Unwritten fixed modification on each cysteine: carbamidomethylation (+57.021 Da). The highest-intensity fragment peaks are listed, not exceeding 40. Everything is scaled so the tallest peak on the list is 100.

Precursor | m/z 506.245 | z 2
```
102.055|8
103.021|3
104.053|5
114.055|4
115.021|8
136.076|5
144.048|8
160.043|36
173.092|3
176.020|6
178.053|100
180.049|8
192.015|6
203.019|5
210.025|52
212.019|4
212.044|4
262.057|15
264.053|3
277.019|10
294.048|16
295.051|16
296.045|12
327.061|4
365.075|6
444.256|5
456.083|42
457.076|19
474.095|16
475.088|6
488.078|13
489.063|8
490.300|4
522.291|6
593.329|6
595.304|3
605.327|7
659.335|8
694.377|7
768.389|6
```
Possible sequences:
1) EGMTAFVEK | strong, 90%
Calculated mass: 1010.4743 Da; Explained intensity: 6%; Backbone bonds with an ion: 3 of 8; Source protein: Enoyl-CoA hydratase, mitochondrial (ECHS1, P30084); Organism: Homo sapiens; Neutral mass: 1010.475 Da; Order not shown by the fragments: E1-M3, F6-K9
Fragment annotation:
```
102.055|8 <a1>
103.021|3 <unknown>
104.053|5 <M immonium>
114.055|4 <unknown>
115.021|8 <unknown>
136.076|5 <unknown>
144.048|8 <unknown>
160.043|36 <unknown>
173.092|3 <unknown>
176.020|6 <unknown>
178.053|100 <unknown>
180.049|8 <unknown>
192.015|6 <unknown>
203.019|5 <unknown>
210.025|52 <unknown>
212.019|4 <unknown>
212.044|4 <unknown>
262.057|15 <unknown>
264.053|3 <unknown>
277.019|10 <unknown>
294.048|16 <unknown>
295.051|16 <unknown>
296.045|12 <unknown>
327.061|4 <unknown>
365.075|6 <unknown>
444.256|5 <unknown>
456.083|42 <unknown>
457.076|19 <unknown>
474.095|16 <unknown>
475.088|6 <unknown>
488.078|13 <unknown>
489.063|8 <unknown>
490.300|4 <unknown>
522.291|6 <y4>
593.329|6 <y5>
595.304|3 <unknown>
605.327|7 <unknown>
659.335|8 <unknown>
694.377|7 <y6>
768.389|6 <unknown>
```

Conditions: Sampled organism(s): Homo sapiens. Protein digestion was performed with trypsin. MS instrument: Orbitrap Exploris 480.